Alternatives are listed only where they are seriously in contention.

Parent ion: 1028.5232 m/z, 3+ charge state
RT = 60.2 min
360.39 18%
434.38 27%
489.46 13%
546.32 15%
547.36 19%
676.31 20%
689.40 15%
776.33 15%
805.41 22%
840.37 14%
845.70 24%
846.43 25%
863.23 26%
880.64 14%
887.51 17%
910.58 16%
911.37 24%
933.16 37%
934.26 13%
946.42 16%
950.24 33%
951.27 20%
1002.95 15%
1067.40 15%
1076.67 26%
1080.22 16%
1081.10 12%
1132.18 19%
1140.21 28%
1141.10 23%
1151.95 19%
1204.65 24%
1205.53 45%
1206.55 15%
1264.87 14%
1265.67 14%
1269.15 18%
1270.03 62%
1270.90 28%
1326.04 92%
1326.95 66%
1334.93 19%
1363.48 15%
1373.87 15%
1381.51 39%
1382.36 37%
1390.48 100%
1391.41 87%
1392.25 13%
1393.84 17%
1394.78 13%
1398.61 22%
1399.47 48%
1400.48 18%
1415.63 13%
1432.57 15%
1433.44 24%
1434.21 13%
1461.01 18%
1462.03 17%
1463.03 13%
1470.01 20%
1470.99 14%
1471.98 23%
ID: (itraq8)-ELEEQFALEAGGYQAGAARLEEELR [99%]
Mods: an iTRAQ 8-plex tag on the N-terminus | Calculated mass: 3082.5514 Da | Mass error: -1.2 ppm | Backbone bonds with an ion: 10 of 24 | Stretches of unproven order: Q5-F6, A7-L8, A10-L20, L24-R25
Identified fragments: 434.38 -> b1, 546.32 -> y4, 547.36 -> b2, 676.31 -> b3, 805.41 -> b4, 846.43 -> y16(2+) or y23(3+), 910.58 -> y17(2+), 1002.95 -> y19(2+), 1204.65 -> y22(2+), 1205.53 -> b20(2+), 1269.15 -> y23(2+), 1270.03 -> b21(2+), 1326.04 -> y24(2+), 1393.84 -> b9, 1394.78 -> b9 13C, 1398.61 -> b23(2+)

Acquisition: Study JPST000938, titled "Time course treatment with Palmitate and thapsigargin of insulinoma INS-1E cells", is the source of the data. The specimen is from Rattus rattus. Conditions of this sample: material: INS-1E insulinoma cells; strain: INS-1E. The digest was prepared with trypsin. Tandem mass spectra were obtained on LTQ Orbitrap Velos by means of CID fragmentation. Fragment tolerance: 0.5 m/z.